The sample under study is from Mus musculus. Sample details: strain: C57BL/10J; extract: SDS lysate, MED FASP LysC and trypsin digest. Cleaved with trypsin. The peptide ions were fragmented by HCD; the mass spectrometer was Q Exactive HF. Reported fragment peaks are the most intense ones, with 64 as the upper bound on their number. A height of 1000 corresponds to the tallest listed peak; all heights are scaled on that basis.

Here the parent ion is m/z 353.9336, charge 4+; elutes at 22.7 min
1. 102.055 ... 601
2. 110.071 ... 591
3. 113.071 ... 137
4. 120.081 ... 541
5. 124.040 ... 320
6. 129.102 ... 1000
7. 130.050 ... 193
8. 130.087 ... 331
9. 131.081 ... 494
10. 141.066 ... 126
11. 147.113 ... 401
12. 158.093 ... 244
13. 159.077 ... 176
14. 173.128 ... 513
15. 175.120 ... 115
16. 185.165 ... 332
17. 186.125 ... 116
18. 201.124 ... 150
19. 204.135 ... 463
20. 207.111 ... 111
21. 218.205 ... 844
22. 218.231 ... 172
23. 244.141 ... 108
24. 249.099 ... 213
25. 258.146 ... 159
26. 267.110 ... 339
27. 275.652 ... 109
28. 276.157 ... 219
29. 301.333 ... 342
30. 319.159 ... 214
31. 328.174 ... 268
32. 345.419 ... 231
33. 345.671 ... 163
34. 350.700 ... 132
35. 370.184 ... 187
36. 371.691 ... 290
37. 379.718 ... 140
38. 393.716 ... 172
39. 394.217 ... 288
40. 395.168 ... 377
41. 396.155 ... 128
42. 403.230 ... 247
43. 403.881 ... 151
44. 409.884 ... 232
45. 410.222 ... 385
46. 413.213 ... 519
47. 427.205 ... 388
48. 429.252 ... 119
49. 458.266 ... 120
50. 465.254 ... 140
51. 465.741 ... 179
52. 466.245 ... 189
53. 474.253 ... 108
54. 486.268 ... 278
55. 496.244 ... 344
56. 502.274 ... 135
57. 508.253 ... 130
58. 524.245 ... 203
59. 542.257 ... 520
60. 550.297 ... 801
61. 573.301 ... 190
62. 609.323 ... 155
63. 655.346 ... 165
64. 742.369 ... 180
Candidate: NASRIESLEHEK (high, 99%)
Mods: none | Elemental formula: C58H97N19O22 | Theoretical neutral mass: 1411.7056 Da | Error: -0.2 ppm | Share of listed intensity explained: 37% | Cleavages seen: 7 of 11 | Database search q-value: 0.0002 | Protein: Protein phosphatase 1 regulatory subunit 12A (Ppp1r12a, Q9DBR7) | Organism: Mus musculus | Residues whose order the peaks leave open: N1-A2, S3-E6
Explained peaks:
y1-18 129.102
imm. E 102.055
imm. H 110.071
y4 542.257
y3 413.213
y1 147.113
y7-18^2+ 427.205
y1-17 130.087
y6^2+ 371.691
SRIE internal 486.268
y5^2+ 328.174
a2 158.093
y10^3+ 409.884
y2 276.157
y4-18 524.245
y6 742.369
y5 655.346
y2-18 258.146
y3^2+ 207.111